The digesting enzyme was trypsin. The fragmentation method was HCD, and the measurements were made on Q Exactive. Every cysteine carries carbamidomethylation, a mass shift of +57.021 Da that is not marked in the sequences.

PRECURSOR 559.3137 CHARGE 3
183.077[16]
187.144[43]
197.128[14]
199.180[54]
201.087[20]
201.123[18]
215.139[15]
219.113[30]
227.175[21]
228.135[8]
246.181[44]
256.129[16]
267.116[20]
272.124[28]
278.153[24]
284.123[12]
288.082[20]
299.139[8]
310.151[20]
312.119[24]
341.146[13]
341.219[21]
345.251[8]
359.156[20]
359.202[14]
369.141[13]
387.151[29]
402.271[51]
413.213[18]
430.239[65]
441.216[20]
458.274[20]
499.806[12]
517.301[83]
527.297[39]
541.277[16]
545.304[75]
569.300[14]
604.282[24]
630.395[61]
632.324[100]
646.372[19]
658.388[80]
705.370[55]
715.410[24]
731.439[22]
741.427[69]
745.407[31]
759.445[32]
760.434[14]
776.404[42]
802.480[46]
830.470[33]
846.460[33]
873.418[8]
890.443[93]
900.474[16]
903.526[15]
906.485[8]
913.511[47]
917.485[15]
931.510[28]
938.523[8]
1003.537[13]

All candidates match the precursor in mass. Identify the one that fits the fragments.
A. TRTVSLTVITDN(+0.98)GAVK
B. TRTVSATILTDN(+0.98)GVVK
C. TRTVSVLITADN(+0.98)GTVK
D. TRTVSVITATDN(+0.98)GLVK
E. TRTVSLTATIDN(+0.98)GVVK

Selected: E, TRTVSLTATIDN(+0.98)GVVK. Counting the matched b and y ions gives 8 for A, 10 for B, 4 for C, 4 for D and 15 for E.

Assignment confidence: 0.99
Labelled peaks:
* 246.181 = y(2)
* 345.251 = y(3)
* 402.271 = y(4)
* 517.301 = y(5)
* 632.324 = y(6)
* 745.407 = y(7)
* 846.460 = y(8)
* 917.485 = y(9)
* 359.202 = b(3)
* 458.274 = b(4)
* 545.304 = b(5)
* 658.388 = b(6)
* 759.445 = b(7)
* 830.470 = b(8)
* 931.510 = b(9)
* 900.474 = y(9)-NH3
* 527.297 = b(5)-H2O
* 741.427 = b(7)-H2O
* 913.511 = b(9)-H2O
* 630.395 = a(6)
* 731.439 = a(7)
* 802.480 = a(8)
* 903.526 = a(9)
* 187.144 = internal-LT-CO
* 197.128 = internal-LT-H2O
* 201.123 = internal-TV
* 215.139 = internal-LT
* 272.124 = internal-N(+0.98)GV
* 288.082 = internal-DN(+0.98)G
* 387.151 = internal-DN(+0.98)GV